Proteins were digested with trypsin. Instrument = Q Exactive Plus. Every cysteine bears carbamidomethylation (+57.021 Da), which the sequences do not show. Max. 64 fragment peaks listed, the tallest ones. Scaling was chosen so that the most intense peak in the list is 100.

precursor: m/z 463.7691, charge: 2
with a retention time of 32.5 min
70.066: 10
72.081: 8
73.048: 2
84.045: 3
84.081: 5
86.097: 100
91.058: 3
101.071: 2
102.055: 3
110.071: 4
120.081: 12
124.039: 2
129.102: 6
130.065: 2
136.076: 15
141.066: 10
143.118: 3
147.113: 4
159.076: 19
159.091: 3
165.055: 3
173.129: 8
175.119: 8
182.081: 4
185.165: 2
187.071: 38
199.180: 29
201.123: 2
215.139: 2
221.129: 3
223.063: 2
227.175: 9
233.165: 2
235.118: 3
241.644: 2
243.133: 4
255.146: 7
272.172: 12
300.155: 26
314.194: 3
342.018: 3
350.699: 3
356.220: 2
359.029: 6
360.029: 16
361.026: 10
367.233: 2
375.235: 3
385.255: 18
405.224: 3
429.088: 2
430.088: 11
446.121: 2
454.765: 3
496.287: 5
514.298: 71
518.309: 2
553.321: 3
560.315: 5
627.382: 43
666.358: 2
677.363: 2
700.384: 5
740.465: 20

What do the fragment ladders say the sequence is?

The precursor at m/z 463.7691 with charge 2+ has a neutral mass of 925.524 Da.

y series | from C-terminus | start H2O + H+ (19.018):
y1 175.119: +156.101 = R
y2 272.172: +97.053 = P
y3 385.255: +113.083 = L/I
y4 514.298: +129.043 = E
y5 627.382: +113.084 = L/I
y6 740.465: +113.083 = L/I
Subtracting the last y ion from MH+: 186.07 = a gap consistent with W, or A + D, or E + G

The b series goes from the N-terminus, and its starting value is a proton (1.007):
b? 187.071: +186.064 = a gap consistent with W, or A + D, or E + G
b? 300.155: +113.084 = L/I

So far the sequence reads [186.064]LLELPR, with masses in place of the unread parts. Any L could be I.

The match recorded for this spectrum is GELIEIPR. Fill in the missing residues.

186.064 Da is GE, whose residues add up to 186.064.
The peptide's calculated mass is 925.523 Da.

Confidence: near certain
Peak annotations:
ion	m/z
y1	175.119
y2	272.172
y3	385.255
y4	514.298
y5	627.382
y5 2+	314.194
y6	740.465
b2	187.071
b3	300.155
y2-NH3	255.146
y4-H2O	496.287
a2	159.076
precursor-H2O 2+	454.765
internal-LI-CO	199.180
internal-EL-CO	215.139
internal-LI	227.175
internal-EL	243.133
internal-ELI	356.220
immonium P	70.066
immonium E-H2O	84.045
immonium L/I	86.097
immonium E	102.055